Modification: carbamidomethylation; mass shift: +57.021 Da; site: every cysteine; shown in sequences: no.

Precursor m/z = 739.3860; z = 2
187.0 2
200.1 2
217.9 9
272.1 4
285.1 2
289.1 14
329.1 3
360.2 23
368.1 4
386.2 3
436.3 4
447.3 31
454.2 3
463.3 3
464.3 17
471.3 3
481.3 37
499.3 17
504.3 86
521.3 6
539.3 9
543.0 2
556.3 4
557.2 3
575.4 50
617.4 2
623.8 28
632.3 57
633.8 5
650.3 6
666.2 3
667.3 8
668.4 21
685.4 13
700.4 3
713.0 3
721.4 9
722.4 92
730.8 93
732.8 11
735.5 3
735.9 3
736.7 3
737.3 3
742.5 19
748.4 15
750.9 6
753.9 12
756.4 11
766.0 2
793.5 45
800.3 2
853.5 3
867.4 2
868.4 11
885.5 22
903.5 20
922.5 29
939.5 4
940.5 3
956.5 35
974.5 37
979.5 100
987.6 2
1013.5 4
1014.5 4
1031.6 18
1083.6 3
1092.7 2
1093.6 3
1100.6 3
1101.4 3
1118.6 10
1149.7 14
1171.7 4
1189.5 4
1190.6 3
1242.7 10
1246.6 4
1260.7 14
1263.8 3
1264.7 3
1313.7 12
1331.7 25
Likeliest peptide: TLNGLGEAFAGSAAAK
Estimated confidence: confident, 99%
Chemical formula: C64H104N18O22
Theoretical neutral mass: 1476.7573 Da
Precursor mass error: +0.1 ppm
Share of listed intensity explained: 80%
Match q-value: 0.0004
Protein match: Adenylylsulfate reductase, alpha subunit (dsmv_0618, S7UU91)
Taxon: Desulfococcus multivorans
Residues whose order the peaks leave open: T1-L2
Peak annotations:
329.1: b3
360.2: y4
368.1: b4-H2O
386.2: b4
447.3: y5
471.3: a5
481.3: b5-H2O
499.3: b5
504.3: y6
539.3: b6-NH3
556.3: b6
575.4: y7
632.3: y14^2+
667.3: b7-H2O
668.4: b7-NH3
685.4: b7
722.4: y8
730.8: parent-H2O^2+
756.4: b8
793.5: y9
885.5: b9-H2O
903.5: b9
922.5: y10
956.5: b10-H2O
974.5: b10
979.5: y11
1013.5: b11-H2O
1031.6: b11
1092.7: y12
1100.6: b12-H2O
1101.4: b12-H2O iso1
1118.6: b12
1149.7: y13
1171.7: b13-H2O
1189.5: b13
1190.6: b13 iso1
1242.7: b14-H2O
1246.6: y14-NH3
1260.7: b14
1263.8: y14
1264.7: y14 iso1
1313.7: b15-H2O
1331.7: b15

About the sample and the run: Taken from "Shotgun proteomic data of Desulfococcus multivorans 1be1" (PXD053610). Origin (species): Desulfococcus multivorans DSM 2059. Proteogenomic study of how Desulfobacteraceae sulfate-reducing bacteria achieve nutritional versatility. Desulfococcus multivorans 1be1 was grown on many single substrates (17 conditions), and whole-cell soluble proteomes from three biological replicates per substrate were profiled by shotgun LC-MS/MS to find substrate-specific and constitutive proteins. Recorded for this sample: strain: 1be1 (DSM 2059); material: cells; extract: whole-cell lysate, tryptic digest (soluble proteins, shotgun). Enzyme used for proteolysis: trypsin. MS/MS acquired on Bruker Daltonics amaZon series. Expect fragment mass errors of up to 0.5 m/z.